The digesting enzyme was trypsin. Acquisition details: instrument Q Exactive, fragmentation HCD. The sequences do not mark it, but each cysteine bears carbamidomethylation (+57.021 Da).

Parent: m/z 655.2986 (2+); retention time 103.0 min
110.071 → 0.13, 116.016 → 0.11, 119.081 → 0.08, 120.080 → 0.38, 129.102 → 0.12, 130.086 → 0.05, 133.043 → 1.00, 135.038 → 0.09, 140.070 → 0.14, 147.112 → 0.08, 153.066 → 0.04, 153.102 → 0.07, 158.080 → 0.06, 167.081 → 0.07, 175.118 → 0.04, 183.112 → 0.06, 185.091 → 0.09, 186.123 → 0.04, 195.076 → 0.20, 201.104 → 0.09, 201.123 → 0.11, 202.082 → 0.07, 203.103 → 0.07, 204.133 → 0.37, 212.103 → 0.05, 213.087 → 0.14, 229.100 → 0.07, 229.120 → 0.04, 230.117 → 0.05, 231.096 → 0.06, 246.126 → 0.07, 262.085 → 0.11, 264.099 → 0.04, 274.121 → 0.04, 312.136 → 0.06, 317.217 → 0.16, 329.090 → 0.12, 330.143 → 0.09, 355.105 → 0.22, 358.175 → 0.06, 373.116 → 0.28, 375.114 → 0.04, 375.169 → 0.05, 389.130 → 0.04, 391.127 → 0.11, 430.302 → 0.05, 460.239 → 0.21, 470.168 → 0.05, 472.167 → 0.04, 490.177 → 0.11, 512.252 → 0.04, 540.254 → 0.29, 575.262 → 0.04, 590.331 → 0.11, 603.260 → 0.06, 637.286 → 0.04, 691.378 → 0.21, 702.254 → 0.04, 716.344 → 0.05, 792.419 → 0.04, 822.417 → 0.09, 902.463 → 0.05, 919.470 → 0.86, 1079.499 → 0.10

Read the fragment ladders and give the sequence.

The precursor at m/z 655.2986, charge 2+, has a neutral mass of 1308.583 Da.

Beginning at water plus a proton (19.018), read the y ions from the C-terminus:
y1 147.112: +128.094 = K
y2 204.133: +57.021 = G
y3 317.217: +113.084 = L/I
y4 430.302: +113.085 = L/I
y5 590.331: +160.029 = C(+57.02)
y6 691.378: +101.047 = T
y7 822.417: +131.039 = M
y8 919.470: +97.053 = P
y9 1079.499: +160.029 = C(+57.02)
From the final y ion to the whole peptide (MH+): 230.09 = a gap, perhaps E + T, or M + V

b ions, from the N-terminus, starting at a proton (1.007):
b2 231.096: +230.089 = a gap, perhaps E + T
b3 391.127: +160.031 = C(+57.02)

These singly charged ions give only part of the sequence: [gap 230.089]CPMTCLLGK. I and L are not distinguished.

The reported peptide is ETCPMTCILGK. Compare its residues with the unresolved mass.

ET accounts for the 230.089 gap (calc. 230.090).
Peptide mass: 1308.588 Da (calculated).

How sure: 99%
Identified fragments:
147.11 y1
204.13 y2
317.22 y3
430.30 y4
590.33 y5
691.38 y6
822.42 y7
919.47 y8
460.24 y8++
1079.50 y9
540.25 y9++
231.10 b2
391.13 b3
129.10 y1-H2O
130.09 y1-NH3
186.12 y2-H2O
213.09 b2-H2O
373.12 b3-H2O
470.17 b4-H2O
702.25 b6-H2O
203.10 a2
201.10 internal PM-CO
229.10 internal PM
246.13 internal CI-CO
262.09 internal TC
274.12 internal CI
375.17 internal TCI
389.13 internal CPM
490.18 internal TCPM
603.26 internal PMTCI
716.34 internal PMTCIL
133.04 Imm-C(cam)